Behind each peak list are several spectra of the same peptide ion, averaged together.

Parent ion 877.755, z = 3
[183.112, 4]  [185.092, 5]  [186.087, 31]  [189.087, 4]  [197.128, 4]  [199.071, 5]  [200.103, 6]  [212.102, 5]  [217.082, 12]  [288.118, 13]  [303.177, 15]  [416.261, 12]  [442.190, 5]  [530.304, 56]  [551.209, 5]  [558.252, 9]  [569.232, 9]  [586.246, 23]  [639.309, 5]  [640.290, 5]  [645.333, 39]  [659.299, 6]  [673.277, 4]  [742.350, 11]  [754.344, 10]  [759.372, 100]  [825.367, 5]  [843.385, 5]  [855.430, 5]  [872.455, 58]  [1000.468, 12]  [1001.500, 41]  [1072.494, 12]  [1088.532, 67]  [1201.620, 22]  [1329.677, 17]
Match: NAN[+0.9840]DGISVAQTTEGALSEINN[+0.9840]NLQR
Match probability: 70%
Other contenders: N[+0.9840]ANDGISVAQTTEGALSEINN[+0.9840]NLQR, 15%; NAN[+0.9840]DGISVAQTTEGALSEINNN[+0.9840]LQR, 10%
Positional isomers that this scan does not fully resolve.
Organism: Escherichia coli
Ion assignments for the first candidate: [(303.177, "y2+"), (416.261, "y3+"), (530.304, "y4+"), (645.333, "y5+"), (759.372, "y6+"), (872.455, "y7+"), (1001.500, "y8+"), (1088.532, "y9+"), (1201.620, "y10+"), (1329.677, "y12+"), (186.087, "b2+"), (586.246, "b6+"), (673.277, "b7+"), (843.385, "b9+"), (1072.494, "b11+"), (742.350, "y6-NH3+"), (855.430, "y7-NH3+"), (825.367, "b9-H2O+"), (558.252, "a6+"), (189.087, "int(SE-CO)"), (199.071, "int(SE-H2O)"), (200.103, "int(AQ)"), (217.082, "int(SE)"), (288.118, "int(TEG)")]

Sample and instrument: Sampled organism(s): Escherichia coli. Fragment ions were generated by HCD.